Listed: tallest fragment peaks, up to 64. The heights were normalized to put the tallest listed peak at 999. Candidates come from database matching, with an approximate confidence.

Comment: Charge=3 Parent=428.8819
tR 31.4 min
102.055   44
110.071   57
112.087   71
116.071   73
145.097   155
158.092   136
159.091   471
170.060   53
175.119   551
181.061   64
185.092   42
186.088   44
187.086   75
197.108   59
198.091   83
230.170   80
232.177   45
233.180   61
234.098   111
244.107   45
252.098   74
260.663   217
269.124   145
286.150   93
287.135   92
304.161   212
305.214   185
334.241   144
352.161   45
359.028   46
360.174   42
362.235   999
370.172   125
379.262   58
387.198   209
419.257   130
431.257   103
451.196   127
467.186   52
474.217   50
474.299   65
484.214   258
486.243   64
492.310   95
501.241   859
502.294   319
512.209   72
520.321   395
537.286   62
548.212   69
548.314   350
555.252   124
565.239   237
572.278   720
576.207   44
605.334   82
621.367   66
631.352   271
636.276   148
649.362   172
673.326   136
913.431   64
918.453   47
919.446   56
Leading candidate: (tmtpro)-GWTANM(ox)ER, near certain, 99%
Modified residues: a TMTpro tag on the N-terminus and oxidation on M6; Intensity explained: 66%; Measured neutral mass: 1283.624 Da; Termini: one end was not made by the enzyme
What each peak is: 102.06 [imm E] | 112.09 [imm R-17] | 158.09 [y1-17] | 159.09 [imm W] | 175.12 [y1] | 186.09 [int AN] | 286.15 [y2-18] | 287.14 [y2-17] | 304.16 [y2] | 305.21 [whole tag] | 334.24 [a1] | 362.24 [b1] | 387.20 [y3-64] | 451.20 [y3] | 501.24 [y4-64] | 520.32 [a2] | 548.21 [y4-17] | 548.31 [b2] | 565.24 [y4] | 572.28 [y5-64] | 621.37 [a3] | 631.35 [b3-18] | 636.28 [y5] | 649.36 [b3] | 673.33 [y6-64]

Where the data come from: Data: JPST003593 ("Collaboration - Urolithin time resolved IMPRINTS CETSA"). Sample origin: Homo sapiens. Time-resolved IMPRINTS-CETSA was used to profile changes in protein thermal stability and abundance in HEK293 cells treated with urolithin. Cells from three biological replicates treated with DMSO or urolithin for 30 min, 2 h, 6 h and 12 h were heated and multiplexed with TMT16 labels, and each multiplex was fractionated before LC-MS. Sample conditions: strain: HEK293; material: cells; fraction: 8. Digestion of the proteins employed trypsin. Recorded with HCD fragmentation (instrument: Q Exactive).